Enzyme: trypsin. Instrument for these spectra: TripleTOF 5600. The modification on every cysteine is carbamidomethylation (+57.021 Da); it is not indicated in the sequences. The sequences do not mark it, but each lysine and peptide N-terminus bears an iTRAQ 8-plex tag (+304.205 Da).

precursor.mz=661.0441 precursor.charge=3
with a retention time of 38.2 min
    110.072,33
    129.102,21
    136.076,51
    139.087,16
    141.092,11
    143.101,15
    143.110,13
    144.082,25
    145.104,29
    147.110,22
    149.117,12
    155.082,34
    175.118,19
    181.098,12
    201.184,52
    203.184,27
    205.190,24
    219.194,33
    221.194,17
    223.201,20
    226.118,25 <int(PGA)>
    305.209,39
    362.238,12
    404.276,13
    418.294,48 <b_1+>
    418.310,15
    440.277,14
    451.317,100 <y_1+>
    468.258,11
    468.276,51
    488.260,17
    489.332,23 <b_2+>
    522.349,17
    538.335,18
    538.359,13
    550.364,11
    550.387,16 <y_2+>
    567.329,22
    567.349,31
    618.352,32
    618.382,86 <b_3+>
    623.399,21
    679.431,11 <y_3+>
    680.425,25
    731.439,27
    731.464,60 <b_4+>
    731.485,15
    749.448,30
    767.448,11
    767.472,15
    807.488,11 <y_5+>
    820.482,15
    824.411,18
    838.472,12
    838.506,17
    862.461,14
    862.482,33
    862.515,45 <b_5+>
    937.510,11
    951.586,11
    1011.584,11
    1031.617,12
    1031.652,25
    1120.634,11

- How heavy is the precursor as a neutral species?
  Evaluating 3 × (m/z − 1.00728) gives 1980.110 Da.

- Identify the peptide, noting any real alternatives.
  IAELMPGASGAEVK (99%)

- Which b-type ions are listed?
  b1, b2, b3, b4 and b5.

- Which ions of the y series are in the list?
  y1, y2, y3 and y5.